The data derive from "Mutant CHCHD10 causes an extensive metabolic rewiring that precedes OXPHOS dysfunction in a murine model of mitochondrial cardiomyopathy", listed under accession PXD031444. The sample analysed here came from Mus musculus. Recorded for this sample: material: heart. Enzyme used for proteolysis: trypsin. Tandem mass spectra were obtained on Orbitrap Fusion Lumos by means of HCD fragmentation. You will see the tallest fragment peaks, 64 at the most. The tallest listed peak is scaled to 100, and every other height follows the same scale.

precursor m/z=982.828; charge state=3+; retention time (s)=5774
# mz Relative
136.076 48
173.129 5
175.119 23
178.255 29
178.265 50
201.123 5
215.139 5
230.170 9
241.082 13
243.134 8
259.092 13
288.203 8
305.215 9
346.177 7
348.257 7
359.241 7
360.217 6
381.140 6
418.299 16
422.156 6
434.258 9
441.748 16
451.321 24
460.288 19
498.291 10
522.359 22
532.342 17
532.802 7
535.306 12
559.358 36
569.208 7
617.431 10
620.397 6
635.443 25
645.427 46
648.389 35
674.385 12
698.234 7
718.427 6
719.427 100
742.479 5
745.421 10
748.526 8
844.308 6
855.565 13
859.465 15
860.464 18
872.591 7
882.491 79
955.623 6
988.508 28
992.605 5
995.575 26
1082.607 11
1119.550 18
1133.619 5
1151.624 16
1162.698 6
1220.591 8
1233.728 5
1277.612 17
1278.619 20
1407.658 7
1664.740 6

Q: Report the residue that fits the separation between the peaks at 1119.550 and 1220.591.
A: Here the gap is 101.041, a match for threonine (T) with its residue mass of 101.048.

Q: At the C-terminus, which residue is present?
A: It is arginine (R).

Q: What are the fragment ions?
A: y1 = 175.119 | y2 = 288.203 | y3 = 359.241 | y4 = 460.288 | y5 = 559.358 | y6 = 674.385 | y7 = 745.421 | y8 = 859.465 | y9 = 988.508 | y10 = 1119.550 | y11 = 1220.591 | y12 = 1277.612 | y15 = 1664.740 | b1 = 434.258 | b2 = 535.306 | b3 = 648.389 | b4 = 719.427 | b5 = 882.491 | b6 = 995.575 | b7 = 1082.607 | b8-H2O = 1151.624 | a3 = 620.397 | internal LS-CO = 173.129 | internal LS = 201.123 | internal TL = 215.139 | internal EE-H2O = 241.082 | internal LE = 243.134 | internal EE = 259.092 | Imm-Y = 136.076 | cleaved tag = 305.215 | y12 13C = 1278.619

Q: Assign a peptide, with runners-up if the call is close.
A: (tmtpro)-ETLAYLSSLEEEGTMENADVTALR, 99%

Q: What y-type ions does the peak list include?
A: y1, y2, y3, y4, y5, y6, y7, y8, y9, y10, y11, y12 and y15.